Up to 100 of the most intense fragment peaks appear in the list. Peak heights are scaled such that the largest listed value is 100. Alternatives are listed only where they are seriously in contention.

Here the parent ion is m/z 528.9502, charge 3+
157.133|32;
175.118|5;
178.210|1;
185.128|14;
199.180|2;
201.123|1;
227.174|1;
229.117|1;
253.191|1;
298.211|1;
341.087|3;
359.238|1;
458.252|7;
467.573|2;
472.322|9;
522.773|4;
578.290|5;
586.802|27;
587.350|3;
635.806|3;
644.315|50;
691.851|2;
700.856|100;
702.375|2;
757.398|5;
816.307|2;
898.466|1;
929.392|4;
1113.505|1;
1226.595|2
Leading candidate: ALLDQEGRDDLALR
Confidence: 99%
Other contenders: none in contention
Calculated mass: 1583.8267 Da | Error: +1.3 ppm | Bonds covered: 11 of 13 | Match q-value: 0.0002 | Precursor neutral mass: 1583.829 Da | Stretches of unproven order: G7-R8, A12-L13
Ion assignments:
- y12²⁺, 700.856
- y11²⁺, 644.315
- a2, 157.133
- y10²⁺, 586.802
- b2, 185.128
- y4, 472.322
- y8²⁺, 458.252
- y10-NH3²⁺, 578.290
- y1, 175.118
- y13²⁺, 757.398
- y9²⁺, 522.773
- y11-NH3²⁺, 635.806
- y5, 587.350
- LL-CO internal, 199.180
- y12-H2O²⁺, 691.851
- y6, 702.375
- y12³⁺, 467.573
- b11, 1226.595
- LD-CO internal, 201.123
- LD internal, 229.117
- b10, 1113.505
- b3, 298.211
- y3, 359.238
- y8-NH3, 898.466
- LL internal, 227.174

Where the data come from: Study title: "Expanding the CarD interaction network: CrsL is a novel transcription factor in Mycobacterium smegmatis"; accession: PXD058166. The specimen is from Mycolicibacterium smegmatis. The sample: material: cells; genotype: CarD-FLAG; treatment: anhydrotetracycline induction; dose: 1 ng/mL anhydrotetracycline; time: stationary phase (24 h); medium: Middlebrook 7H9 with 0.2% glycerol and 0.05% Tween 80; extract: anti-FLAG immunoprecipitation eluate. Protease for the digest: trypsin. Measured on Orbitrap Fusion Lumos (HCD).